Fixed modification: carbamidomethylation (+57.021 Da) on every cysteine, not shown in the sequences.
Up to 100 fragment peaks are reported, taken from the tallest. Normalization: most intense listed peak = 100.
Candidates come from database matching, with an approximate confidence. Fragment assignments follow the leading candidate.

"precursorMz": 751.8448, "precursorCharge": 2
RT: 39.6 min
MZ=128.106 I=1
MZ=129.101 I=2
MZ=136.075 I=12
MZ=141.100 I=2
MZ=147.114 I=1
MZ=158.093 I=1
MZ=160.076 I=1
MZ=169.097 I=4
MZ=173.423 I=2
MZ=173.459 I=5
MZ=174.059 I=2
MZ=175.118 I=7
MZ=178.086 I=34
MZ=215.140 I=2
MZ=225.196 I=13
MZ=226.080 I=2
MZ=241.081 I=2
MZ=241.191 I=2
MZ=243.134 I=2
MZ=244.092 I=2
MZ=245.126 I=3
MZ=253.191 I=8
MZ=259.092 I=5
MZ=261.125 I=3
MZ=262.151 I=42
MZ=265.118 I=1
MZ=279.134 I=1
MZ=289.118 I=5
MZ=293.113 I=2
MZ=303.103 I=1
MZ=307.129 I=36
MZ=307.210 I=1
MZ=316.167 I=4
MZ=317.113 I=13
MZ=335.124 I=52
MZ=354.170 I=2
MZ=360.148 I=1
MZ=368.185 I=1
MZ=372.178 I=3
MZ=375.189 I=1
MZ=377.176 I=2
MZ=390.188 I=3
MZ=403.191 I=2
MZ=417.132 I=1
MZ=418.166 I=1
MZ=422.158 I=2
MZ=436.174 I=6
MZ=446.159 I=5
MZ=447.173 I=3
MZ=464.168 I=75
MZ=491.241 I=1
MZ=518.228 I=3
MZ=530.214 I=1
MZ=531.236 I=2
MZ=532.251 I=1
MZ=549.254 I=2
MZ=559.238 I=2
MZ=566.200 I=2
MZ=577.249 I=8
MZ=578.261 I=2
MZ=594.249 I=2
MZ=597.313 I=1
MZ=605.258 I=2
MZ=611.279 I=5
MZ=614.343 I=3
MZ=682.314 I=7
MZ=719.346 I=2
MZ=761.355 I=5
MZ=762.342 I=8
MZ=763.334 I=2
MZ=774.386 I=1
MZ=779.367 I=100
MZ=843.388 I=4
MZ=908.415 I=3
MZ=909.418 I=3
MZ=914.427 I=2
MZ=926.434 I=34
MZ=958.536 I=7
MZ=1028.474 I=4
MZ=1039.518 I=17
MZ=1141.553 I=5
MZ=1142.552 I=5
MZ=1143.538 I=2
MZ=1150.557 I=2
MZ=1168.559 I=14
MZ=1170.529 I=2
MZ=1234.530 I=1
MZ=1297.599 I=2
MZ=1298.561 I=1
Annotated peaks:
imm(Y) 136.075
int. PA-CO 141.100
y(1)-NH3 158.093
int. PA 169.097
y(1) 175.118
a(1) 178.086
int. EL-CO 215.140
int. EE-H2O 241.081
int. EL 243.134
y(2)-NH3 245.126
int. EE 259.092
y(2) 262.151
a(2) 307.129
int. FPA 316.167
b(2)-H2O 317.113
b(2) 335.124
y(3)-NH3 360.148
int. EEL 372.178
y(3) 377.176
y(7) 2+ 390.188
a(3) 436.174
b(3)-H2O 446.159
b(3) 464.168
a(4) 549.254
b(4)-H2O 559.238
b(4) 577.249
y(5)-NH3 594.249
int. PAFSDS 605.258
y(5) 611.279
y(6) 682.314
y(7)-H2O 761.355
y(7)-NH3 762.342
y(7) 779.367
y(8)-H2O 908.415
y(8)-NH3 909.418
y(8) 926.434
y(9) 1039.518
y(10)-H2O 1150.557
y(10) 1168.559
y(11) 1297.599
Plausible peptides:
* [Acetyl]-YEELFPAFSDSR | 85%
Mods: acetylation on the N-terminus
Theoretical neutral mass: 1501.6725 Da
Explained intensity: 81%
Bonds covered: 10 of 11
Protein match: Alpha-soluble NSF attachment protein (Napa, Q9DB05)
Taxon: Mus musculus
Measured neutral mass: 1501.675 Da
Residues the ladder does not order: F8-S9

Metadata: Sample from Mus musculus. Tissue lysed in RIPA buffer, acetone precipitated, reduced and alkylated, separated by SDS-PAGE, each lane cut into 15 slices and digested in-gel with trypsin; nanoLC-MS/MS on Orbitrap Fusion, 30 min C18 gradient, HCD, data-dependent label-free acquisition. Experimental condition: material: cerebral cortex; treatment: naive (no nerve injury); fraction: 5. Protein cleavage by trypsin. Fragmentation was carried out by HCD, with Orbitrap Fusion as the instrument.